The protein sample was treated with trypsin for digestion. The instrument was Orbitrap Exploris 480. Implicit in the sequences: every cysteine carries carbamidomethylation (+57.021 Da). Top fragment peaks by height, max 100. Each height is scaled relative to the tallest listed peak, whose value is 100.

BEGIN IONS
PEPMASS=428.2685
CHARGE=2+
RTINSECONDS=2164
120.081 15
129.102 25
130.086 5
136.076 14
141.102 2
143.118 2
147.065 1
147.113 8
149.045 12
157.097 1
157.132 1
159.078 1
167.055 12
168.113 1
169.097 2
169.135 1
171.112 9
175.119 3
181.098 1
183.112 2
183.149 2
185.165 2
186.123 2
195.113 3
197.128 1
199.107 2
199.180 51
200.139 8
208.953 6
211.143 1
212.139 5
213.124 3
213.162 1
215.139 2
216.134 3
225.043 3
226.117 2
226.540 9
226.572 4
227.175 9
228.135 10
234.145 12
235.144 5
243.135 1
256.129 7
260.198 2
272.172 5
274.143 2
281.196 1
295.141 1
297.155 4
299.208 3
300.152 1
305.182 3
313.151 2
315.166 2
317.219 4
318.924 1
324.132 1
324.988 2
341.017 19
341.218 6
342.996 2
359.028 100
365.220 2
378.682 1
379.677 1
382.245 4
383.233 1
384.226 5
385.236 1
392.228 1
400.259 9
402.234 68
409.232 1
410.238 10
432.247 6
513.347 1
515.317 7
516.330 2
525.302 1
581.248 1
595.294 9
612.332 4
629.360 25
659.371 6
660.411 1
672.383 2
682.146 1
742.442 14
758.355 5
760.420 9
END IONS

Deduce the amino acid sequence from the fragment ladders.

The precursor at m/z 428.2685, charge 2+, has a neutral mass of 854.522 Da.

y series, C-terminal end first, starting from the mass of water plus a proton (19.018):
y1 147.113: +128.095 = K
y2 234.145: +87.032 = S
y3 305.182: +71.037 = A
y4 402.234: +97.052 = P
y5 515.317: +113.083 = L/I
y6 629.360: +114.043 = N
y7 742.442: +113.082 = L/I
From the end of the y ladder to the whole peptide (MH+): 113.09 = L/I

b fragments, read from the N-terminus, starting with one proton (1.007):
b2 227.175: +226.168 = perhaps L/I + L/I
b3 341.218: +114.043 = N

Sequence matched: IINIPASK (theoretical mass 854.523 Da). These steps cannot tell L from I.

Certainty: 0.99
Peak annotations:
* 129.10 = y(1)-H2O+
* 130.09 = y(1)-NH3+
* 147.11 = y(1)+
* 199.18 = a(2)+
* 216.13 = y(2)-H2O+
* 227.18 = b(2)+
* 234.15 = y(2)+
* 256.13 = int. PAS
* 305.18 = y(3)+
* 341.22 = b(3)+
* 384.23 = y(4)-H2O+
* 402.23 = y(4)+
* 515.32 = y(5)+
* 612.33 = y(6)-NH3+
* 629.36 = y(6)+
* 742.44 = y(7)+